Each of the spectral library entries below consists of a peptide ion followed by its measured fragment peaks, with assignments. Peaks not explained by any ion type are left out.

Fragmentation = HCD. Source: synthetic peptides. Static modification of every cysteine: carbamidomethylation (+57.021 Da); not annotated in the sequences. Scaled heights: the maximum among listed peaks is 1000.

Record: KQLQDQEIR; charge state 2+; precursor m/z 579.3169
175.118;95 [y(1)]
239.149;68 [b(2)-H2O]
240.133;87 [b(2)-NH3]
257.159;58 [b(2)]
288.202;98 [y(2)]
370.246;61 [b(3)]
417.249;41 [y(3)]
506.270;128 [y(8)-H2O++]
506.764;56 [y(8)-NH3++]
515.271;256 [y(8)++]
545.306;226 [y(4)]
570.807;1000 [precursor-NH3++]
613.330;195 [b(5)]
660.331;101 [y(5)]
788.389;139 [y(6)]
870.432;81 [b(7)]
901.476;459 [y(7)]
983.518;69 [b(8)]
1012.503;39 [y(8)-NH3]
1029.531;336 [y(8)]
Posterior probability: 0.99

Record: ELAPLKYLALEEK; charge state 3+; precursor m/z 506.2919
129.102;122 [y(1)-H2O]
136.076;120 [imm. Y]
147.112;67 [y(1)]
157.133;48 [internal LA-CO]
185.128;39 [internal LA]
211.143;53 [internal PL]
215.139;260 [a(2)]
225.123;66 [b(2)-H2O]
243.133;107 [b(2)]
259.644;73 [y(4)++]
276.154;105 [y(2)]
277.154;36 [internal YL]
295.162;53 [y(5)++]
296.160;68 [b(3)-H2O]
339.239;93 [internal PLK]
351.705;53 [y(6)++]
387.186;75 [y(3)-H2O]
393.212;38 [b(4)-H2O]
401.904;591 [y(10)+++]
405.197;108 [y(3)]
425.582;170 [y(11)+++]
497.280;231 [y(8)++]
518.282;293 [y(4)]
553.823;71 [y(9)++]
589.318;624 [y(5)]
602.352;1000 [y(10)++]
615.387;44 [internal PLKYL]
634.393;50 [b(6)-H2O]
637.870;579 [y(11)++]
686.422;70 [internal PLKYLA]
702.403;113 [y(6)]
797.455;437 [b(7)-H2O]
865.467;97 [y(7)]
910.539;110 [b(8)-H2O]
928.552;37 [b(8)]
981.575;36 [b(9)-H2O]
993.558;39 [y(8)]
Posterior probability: 0.99

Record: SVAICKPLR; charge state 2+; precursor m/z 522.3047
159.113;328 [a(2)]
175.119;52 [y(1)]
187.108;251 [b(2)]
258.145;358 [b(3)]
289.133;53 [internal CK]
337.194;61 [y(5)++]
343.234;64 [a(4)]
345.160;14 [internal AIC]
371.228;81 [b(4)]
385.255;146 [y(3)]
393.736;206 [y(6)++]
429.255;1000 [y(7)++]
478.789;81 [y(8)++]
513.303;36 [precursor-H2O++]
513.353;128 [y(4)]
531.262;35 [b(5)]
659.355;17 [b(6)]
673.381;532 [y(5)]
786.464;212 [y(6)]
857.502;536 [y(7)]
869.497;23 [b(8)]
Posterior probability: 0.99